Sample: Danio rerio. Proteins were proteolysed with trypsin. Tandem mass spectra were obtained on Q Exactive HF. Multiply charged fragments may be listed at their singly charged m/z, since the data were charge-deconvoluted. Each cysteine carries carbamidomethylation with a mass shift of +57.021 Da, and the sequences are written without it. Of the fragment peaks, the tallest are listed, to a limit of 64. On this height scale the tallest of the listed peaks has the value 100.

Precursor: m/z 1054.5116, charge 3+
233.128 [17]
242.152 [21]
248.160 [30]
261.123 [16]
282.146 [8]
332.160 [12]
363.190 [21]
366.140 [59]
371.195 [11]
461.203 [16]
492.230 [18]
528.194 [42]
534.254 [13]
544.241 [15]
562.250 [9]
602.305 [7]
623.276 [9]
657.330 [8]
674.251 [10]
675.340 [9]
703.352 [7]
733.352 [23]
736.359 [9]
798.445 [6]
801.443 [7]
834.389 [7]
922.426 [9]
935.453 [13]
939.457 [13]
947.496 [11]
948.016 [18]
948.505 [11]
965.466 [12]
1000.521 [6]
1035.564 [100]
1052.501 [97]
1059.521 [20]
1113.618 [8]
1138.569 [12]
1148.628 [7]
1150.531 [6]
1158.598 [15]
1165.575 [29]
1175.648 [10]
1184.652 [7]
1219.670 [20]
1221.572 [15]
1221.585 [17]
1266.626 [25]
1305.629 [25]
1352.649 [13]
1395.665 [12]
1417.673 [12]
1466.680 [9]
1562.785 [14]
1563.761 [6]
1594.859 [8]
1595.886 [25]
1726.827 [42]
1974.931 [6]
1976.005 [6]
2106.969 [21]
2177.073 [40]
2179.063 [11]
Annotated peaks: 233.13 [internal-PY-CO]; 242.15 [b2+]; 248.16 [y2+]; 261.12 [internal-PY]; 332.16 [internal-PYA]; 363.19 [y3+]; 371.20 [b3+]; 461.20 [internal-PYAE]; 492.23 [y4+]; 534.25 [b4+]; 562.25 [internal-PYAET]; 623.28 [y5+]; 675.34 [internal-PYAETI]; 733.35 [b6+]; 736.36 [y6+]; 834.39 [b7+]; 935.45 [b8+]; 965.47 [y8+]; 1052.50 [y9+]; 1150.53 [b10+]; 1165.58 [y10+]; 1221.57 [b11+]; 1266.63 [y11+]; 1305.63 [y24-H2O++]; 1395.67 [y12+]; 1417.67 [b13-H2O+]; 1466.68 [y13+]; 1726.83 [y15+]; 2179.06 [b20-H2O+]
Candidate: LQEYAQTTSQALTPYAETISTQLMEN[Deamidated]TK (0.99)
Theoretical neutral mass: 3160.5122 Da; Intensity explained: 48%; Bond coverage: 20 of 27; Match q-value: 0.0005; From protein: Apolipoprotein A-Ia (apoa1a, O42363); Protein positions: 73-100; Observed mass: 3160.513 Da; Order not fixed by the main ion series: L1-Q2, A5-Q6, S9-Q10, L12-T13, P14-Y15, T21-Q22, T27-K28